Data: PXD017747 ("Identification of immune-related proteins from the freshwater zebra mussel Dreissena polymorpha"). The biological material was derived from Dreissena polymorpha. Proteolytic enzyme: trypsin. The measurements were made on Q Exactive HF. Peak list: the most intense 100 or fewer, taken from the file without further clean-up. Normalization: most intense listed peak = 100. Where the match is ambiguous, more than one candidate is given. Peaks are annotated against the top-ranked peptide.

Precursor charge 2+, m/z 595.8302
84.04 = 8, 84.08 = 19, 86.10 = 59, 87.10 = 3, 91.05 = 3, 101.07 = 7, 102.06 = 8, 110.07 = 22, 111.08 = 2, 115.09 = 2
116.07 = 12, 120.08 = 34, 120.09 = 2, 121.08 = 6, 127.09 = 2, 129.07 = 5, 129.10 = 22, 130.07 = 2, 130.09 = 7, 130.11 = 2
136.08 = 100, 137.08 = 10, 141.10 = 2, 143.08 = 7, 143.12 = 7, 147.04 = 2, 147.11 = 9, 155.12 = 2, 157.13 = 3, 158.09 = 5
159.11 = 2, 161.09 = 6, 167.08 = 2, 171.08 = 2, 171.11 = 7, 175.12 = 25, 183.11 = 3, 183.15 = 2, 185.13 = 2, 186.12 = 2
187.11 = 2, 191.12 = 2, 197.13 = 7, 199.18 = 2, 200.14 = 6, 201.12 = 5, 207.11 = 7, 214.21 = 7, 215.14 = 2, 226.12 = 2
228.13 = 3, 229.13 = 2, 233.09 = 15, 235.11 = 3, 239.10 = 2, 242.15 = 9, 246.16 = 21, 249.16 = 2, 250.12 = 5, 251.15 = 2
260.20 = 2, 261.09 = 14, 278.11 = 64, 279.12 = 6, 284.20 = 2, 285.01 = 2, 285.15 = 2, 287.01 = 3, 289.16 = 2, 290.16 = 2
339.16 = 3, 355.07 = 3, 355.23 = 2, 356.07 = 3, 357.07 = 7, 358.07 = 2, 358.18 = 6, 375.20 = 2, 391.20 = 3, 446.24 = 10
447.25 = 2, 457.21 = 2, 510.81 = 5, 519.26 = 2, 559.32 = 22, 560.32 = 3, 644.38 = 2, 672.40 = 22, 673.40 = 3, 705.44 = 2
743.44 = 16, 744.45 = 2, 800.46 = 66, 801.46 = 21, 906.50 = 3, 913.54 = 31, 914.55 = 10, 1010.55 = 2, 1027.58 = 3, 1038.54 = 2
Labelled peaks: y1 +R 175.12 | y2 +A 246.16 | y3 +E 375.20 | y4 +A 446.24 | y5 +L 559.32 | y6 +I 672.40 | y7 +A 743.44 | y8 +G 800.46 | y9 +I 913.54 | y10 +N 1027.58 | b2 +YN 278.11 | b3 +I 391.20 | b5 +GA 519.26 | y1-NH3 158.09 | y2-NH3 229.13 | y3-NH3 358.18 | b2-NH3 261.09 | a2 250.12 | GA-CO internal 101.07 | GA internal 129.07 | IG-CO internal 143.12 | AI-CO internal 157.13 | IG internal 171.11 | AI internal 185.13 | NI-CO internal 200.14 | NI internal 228.13 | IGA internal 242.15 | NIG internal 285.15 | IGAI internal 355.23 | Imm-E-H2O 84.04 | Imm-L/I 86.10 | Imm-E 102.06 | Imm-Y 136.08 | Imm-L/I isotope 87.10 | Imm-Y isotope 137.08 | b2 isotope 279.12 | y5 isotope 560.32 | y6 isotope 673.40 | y7 isotope 744.45 | y8 isotope 801.46 | y9 isotope 914.55
Peptide matches:
  YNIGAILAEAR: 0.99
Elemental formula: C53H87N15O16; Explained intensity: 68%; Observed mass: 1189.646 Da